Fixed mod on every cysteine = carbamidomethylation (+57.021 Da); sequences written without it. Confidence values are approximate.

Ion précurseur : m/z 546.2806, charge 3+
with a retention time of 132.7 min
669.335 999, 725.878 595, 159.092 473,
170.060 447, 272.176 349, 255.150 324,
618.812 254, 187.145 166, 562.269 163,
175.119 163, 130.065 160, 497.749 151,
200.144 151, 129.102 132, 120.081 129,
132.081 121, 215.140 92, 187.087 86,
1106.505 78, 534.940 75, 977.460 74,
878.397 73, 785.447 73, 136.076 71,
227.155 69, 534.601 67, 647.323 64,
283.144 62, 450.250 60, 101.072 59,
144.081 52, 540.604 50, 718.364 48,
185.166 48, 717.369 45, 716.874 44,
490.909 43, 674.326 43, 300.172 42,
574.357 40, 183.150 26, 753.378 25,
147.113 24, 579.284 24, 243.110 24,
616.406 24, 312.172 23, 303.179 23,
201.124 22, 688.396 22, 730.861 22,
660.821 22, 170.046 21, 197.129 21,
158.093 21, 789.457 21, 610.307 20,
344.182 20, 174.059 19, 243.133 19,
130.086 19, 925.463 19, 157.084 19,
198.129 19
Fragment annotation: y1 at 175.119; y2 at 303.179; y3 at 450.250; y4 at 579.284; y7²⁺ at 497.749; y8²⁺ at 562.269; y9²⁺ at 618.812; y10²⁺ at 669.335; y11²⁺ at 725.878; b2 at 300.172; y1-NH3 at 158.093; y5-NH3 at 718.364; y6-NH3 at 878.397; y7-NH3 at 977.460; y8-NH3 at 1106.505; y10-NH3²⁺ at 660.821; y11-H2O²⁺ at 716.874; a2 at 272.176; precursor-NH3³⁺ at 540.604; int. LT-CO at 187.145; int. LT-H2O at 197.129; int. LT at 215.140; int. LE at 243.133; int. TLE at 344.182; immonium Q at 101.072; immonium F at 120.081; immonium W at 159.092; y11-H2O²⁺+i at 717.369
What it could be:
1. WLTLEVCREFQR (firm, 99%)
PTMs: only the fixed ones; Chemical formula: C73H113N21O20S; Precursor error: +0.5 ppm; Bonds covered: 9 of 11; Neutral mass: 1635.820 Da; Residues the ladder does not order: V6-R8

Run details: Biological source: Homo sapiens. Experimental condition: material: peripheral blood mononuclear cells; treatment: inflammatory stimulation plus dexamethasone; extract: cytoplasmic proteins. Peptides were generated by digestion with trypsin. Fragmentation by HCD.